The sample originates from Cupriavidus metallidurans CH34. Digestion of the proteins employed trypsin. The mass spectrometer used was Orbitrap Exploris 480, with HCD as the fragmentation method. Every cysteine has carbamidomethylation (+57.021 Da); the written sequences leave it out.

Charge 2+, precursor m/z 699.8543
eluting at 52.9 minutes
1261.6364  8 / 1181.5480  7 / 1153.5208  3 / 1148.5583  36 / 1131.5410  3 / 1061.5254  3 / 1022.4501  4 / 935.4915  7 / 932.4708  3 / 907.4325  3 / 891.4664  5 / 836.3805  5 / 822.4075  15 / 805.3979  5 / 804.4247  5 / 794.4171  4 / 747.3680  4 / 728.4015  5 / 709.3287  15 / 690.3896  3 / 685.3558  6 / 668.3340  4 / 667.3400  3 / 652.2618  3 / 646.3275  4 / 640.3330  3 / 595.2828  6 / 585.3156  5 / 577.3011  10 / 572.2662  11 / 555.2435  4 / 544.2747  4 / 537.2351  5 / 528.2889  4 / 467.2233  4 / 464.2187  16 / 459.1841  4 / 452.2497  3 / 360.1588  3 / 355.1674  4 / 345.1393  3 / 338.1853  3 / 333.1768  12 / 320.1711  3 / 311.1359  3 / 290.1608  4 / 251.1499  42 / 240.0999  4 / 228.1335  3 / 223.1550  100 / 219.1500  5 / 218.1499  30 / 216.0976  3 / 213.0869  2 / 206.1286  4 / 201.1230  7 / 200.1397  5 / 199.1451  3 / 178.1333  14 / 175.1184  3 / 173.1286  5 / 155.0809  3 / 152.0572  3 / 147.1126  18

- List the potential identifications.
  HISEQNLLMDAK, firm, 99%

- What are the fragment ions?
  147.1126 (y1); 200.1397 (y2-H2O); 201.1230 (y2-NH3); 218.1499 (y2); 223.1550 (a2); 228.1335 (int(NL)); 251.1499 (b2); 320.1711 (b3-H2O); 333.1768 (y3); 338.1853 (b3); 345.1393 (int(SEQ)); 355.1674 (b6++); 360.1588 (int(LMD)); 459.1841 (int(SEQN)); 464.2187 (y4); 467.2233 (b4); 577.3011 (y5); 595.2828 (b5); 690.3896 (y6); 709.3287 (b6); 794.4171 (a7); 804.4247 (y7); 822.4075 (b7); 932.4708 (y8); 935.4915 (b8); 1061.5254 (y9); 1131.5410 (y10-NH3); 1148.5583 (y10); 1181.5480 (b10); 1261.6364 (y11)
Likely also present: ETFDAALDTCEK/2 at m/z 700.31, with 537.2351 (y4); 652.2618 (y5); 836.3805 (y7); 1022.4501 (y9)